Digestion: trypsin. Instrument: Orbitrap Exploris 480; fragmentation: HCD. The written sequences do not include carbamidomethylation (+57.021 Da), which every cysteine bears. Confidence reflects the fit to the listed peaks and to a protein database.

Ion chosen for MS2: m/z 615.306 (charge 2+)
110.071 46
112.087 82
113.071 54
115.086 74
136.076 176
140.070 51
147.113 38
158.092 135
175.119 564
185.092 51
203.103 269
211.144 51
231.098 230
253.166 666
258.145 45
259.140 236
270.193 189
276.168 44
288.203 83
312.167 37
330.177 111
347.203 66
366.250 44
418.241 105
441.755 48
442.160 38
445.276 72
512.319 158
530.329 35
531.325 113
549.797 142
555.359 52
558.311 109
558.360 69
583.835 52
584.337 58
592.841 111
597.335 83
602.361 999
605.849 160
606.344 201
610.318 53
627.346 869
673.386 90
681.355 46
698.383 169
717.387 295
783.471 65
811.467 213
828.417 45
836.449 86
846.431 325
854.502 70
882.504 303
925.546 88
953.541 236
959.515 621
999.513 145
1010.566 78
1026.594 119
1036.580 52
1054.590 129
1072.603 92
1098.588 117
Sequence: TEYYDLGLQK
P(correct): 0.90
Other contenders: n/a
Mods: none | Calculated mass: 1228.5976 Da | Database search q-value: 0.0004 | Order taken from the database: T1-E2, G7-Q9
Marked peaks: 203.103 (a2) | 231.098 (b2) | 136.076 (imm. Y) | 999.513 (y8) | 673.386 (y6) | 836.449 (y7) | 445.276 (y4) | 558.360 (y5) | 258.145 (y2-NH3) | 147.113 (y1)
Likely also present: LRIEDALAATR, charge 2, m/z 614.85; its peaks: 175.119 (y1) | 270.193 (b2) | 276.168 (y2) | 347.203 (y3) | 418.241 (y4) | 512.319 (b4) | 531.325 (y5) | 602.361 (y6) | 627.346 (b5) | 698.383 (b6) | 717.387 (y7) | 811.467 (b7) | 846.431 (y8) | 882.504 (b8) | 953.541 (b9) | 959.515 (y9) | 1054.590 (b10)